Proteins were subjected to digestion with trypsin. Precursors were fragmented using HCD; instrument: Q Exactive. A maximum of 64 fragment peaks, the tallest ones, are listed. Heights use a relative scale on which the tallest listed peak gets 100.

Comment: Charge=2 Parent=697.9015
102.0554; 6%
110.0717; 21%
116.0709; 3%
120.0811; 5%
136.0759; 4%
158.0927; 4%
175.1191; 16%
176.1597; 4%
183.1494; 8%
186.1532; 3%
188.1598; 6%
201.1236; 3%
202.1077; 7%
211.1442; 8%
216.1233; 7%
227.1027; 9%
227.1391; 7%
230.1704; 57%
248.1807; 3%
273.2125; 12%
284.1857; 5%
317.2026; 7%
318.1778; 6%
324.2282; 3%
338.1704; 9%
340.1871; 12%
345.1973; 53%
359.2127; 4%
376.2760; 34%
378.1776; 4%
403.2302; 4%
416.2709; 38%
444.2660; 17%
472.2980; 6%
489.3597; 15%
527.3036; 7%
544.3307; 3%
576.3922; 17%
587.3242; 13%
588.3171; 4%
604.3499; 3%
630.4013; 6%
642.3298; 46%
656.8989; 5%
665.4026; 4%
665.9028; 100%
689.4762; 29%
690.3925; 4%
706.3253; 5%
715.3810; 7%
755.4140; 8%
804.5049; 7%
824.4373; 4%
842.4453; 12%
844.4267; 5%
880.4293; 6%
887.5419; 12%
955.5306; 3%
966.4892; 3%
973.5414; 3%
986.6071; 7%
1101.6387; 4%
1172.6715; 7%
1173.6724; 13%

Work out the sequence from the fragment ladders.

In neutral form, the 2+ precursor at m/z 697.9015 has a mass of 1393.788 Da.

Here is the y series, read from the C-terminus and starting from water plus a proton (19.018):
y1 376.2760: +357.2582 = K(+229.16)
y2 489.3597: +113.0837 = L/I
y3 576.3922: +87.0325 = S
y4 689.4762: +113.0840 = L/I
y5 804.5049: +115.0287 = D
Delta (MH+ - last y): 590.29 = a stretch that the mass alone does not identify

b ions: N-terminus first, starting mass one proton (1.007):
b1 345.1973: +344.1900 = D with the terminal +229.16
b2 444.2660: +99.0687 = V
b4 706.3253: +262.0593 = maybe D + M(+15.99); order not shown

Given the precursor mass, the b ion at 444.2660 and the y ion at 804.5049 break bonds that are 147.03 apart: M(+15.99)

[TMT6plex]-DVM[Oxidation]DLSLK[TMT6plex] matches; calculated mass 1393.789 Da. Note that the steps do not separate L from I.

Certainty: 99%
Fragment matches: tag ion (230.1704), a1 (317.2026), b1 (345.1973), y1 (376.2760), a2 (416.2709), b2 (444.2660), y2 (489.3597), b3-CH4SO (527.3036), y3 (576.3922), b4-CH4SO (642.3298), parent-CH4SO(2+) (665.9028), y4 (689.4762), b4 (706.3253), b5-CH4SO (755.4140), y5 (804.5049), b6-CH4SO (842.4453), y6-CH4SO (887.5419), b7-CH4SO (955.5306), y7-CH4SO (986.6071)